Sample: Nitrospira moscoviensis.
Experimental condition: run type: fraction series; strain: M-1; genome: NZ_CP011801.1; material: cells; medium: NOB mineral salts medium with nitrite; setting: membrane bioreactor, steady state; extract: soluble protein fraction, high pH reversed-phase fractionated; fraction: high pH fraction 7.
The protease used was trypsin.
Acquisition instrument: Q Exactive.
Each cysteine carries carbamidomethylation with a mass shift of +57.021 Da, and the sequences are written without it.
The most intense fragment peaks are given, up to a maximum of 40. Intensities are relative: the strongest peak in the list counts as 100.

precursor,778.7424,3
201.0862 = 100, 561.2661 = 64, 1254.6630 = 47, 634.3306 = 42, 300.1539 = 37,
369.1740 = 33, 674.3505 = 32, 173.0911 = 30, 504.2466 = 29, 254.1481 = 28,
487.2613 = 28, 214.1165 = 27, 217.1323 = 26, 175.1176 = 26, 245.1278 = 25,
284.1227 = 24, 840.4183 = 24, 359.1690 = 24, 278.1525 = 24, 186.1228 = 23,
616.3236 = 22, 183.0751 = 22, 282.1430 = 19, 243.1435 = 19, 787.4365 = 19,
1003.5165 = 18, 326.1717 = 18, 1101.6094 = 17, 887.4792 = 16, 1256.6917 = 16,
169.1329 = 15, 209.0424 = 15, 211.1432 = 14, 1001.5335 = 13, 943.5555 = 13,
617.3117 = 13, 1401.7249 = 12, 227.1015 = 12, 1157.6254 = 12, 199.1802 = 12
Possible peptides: {"EAVFPFNKFPGVDVLLGPEMK": 0.99}
Molecular formula: C111H168N24O29S; Calculated monoisotopic mass: 2333.2130 Da; Error: -3.3 ppm; Cleavages seen: 11 of 20; Protein match: Carbamoyl phosphate synthase large chain (carB, A0A0K2GFT3); Position in protein: 902-922
Assigned peaks:
  278.15 y2 +MK
  504.25 y4 +PE
  561.27 y5 +G
  674.35 y6 +L
  787.44 y7 +L
  1001.53 y9 +DV
  1157.63 y11 +GV
  1254.66 y12 +P
  1401.72 y13 +F
  201.09 b2 +EA
  300.15 b3 +V
  887.48 b16(2+)
  183.08 b2-18
  282.14 b3-18
  173.09 a2
  217.13 internal FP-28
  227.10 internal PE
  243.14 internal NK
  245.13 internal FP
  254.15 internal PGV
  284.12 internal GPE
  359.17 internal PFN
  369.17 internal PGVD
  487.26 internal PFNK
  634.33 internal PFNKF